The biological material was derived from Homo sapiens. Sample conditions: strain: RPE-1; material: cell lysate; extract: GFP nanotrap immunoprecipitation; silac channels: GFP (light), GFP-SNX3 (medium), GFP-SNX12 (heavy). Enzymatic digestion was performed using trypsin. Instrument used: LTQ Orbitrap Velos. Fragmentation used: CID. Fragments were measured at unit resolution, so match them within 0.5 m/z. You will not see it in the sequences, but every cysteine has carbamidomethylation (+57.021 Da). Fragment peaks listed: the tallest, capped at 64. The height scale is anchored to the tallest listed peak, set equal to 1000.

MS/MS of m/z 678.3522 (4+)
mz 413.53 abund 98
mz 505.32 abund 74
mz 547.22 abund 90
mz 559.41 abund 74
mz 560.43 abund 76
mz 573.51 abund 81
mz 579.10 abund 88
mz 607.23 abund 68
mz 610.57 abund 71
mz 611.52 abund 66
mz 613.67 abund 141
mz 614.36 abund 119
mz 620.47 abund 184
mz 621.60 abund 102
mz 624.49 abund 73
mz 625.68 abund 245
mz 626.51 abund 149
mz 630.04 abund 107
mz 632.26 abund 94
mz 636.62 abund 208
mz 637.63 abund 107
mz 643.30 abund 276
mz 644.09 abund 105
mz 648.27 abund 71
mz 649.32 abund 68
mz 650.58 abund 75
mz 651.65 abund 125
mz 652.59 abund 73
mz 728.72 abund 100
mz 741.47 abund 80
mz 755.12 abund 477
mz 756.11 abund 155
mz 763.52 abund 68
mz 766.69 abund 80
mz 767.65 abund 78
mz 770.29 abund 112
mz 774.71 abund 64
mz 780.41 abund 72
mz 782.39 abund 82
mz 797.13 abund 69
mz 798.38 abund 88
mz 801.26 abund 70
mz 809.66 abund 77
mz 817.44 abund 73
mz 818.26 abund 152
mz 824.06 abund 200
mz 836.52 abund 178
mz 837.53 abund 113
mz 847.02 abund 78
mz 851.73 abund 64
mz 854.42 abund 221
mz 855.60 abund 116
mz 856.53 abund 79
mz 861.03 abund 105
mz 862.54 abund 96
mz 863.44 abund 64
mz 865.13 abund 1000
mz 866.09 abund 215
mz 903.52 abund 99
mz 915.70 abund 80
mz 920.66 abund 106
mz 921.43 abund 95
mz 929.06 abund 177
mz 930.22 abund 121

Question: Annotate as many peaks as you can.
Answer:
770.29 y7+
865.13 y16++
929.06 y17++ +Q
854.42 b8+
755.12 y14++ or b7+
855.60 b8+ iso1

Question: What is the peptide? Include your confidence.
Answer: LQFHTGAVQGYGLVFGK[Label:13C(6)15N(2)]EDLDNASK[Label:13C(6)15N(2)]
Confidence: confident, 99%

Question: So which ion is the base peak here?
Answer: The identity of the m/z 865.13 peak is y16++: the last 16 residues (GYGLVFGKEDLDNASK), charge 2+.

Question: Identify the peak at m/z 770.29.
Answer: m/z 770.29 is labelled y7+, which refers to the last 7 residues (DLDNASK), charge 1+.

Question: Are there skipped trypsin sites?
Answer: The peptide contains none.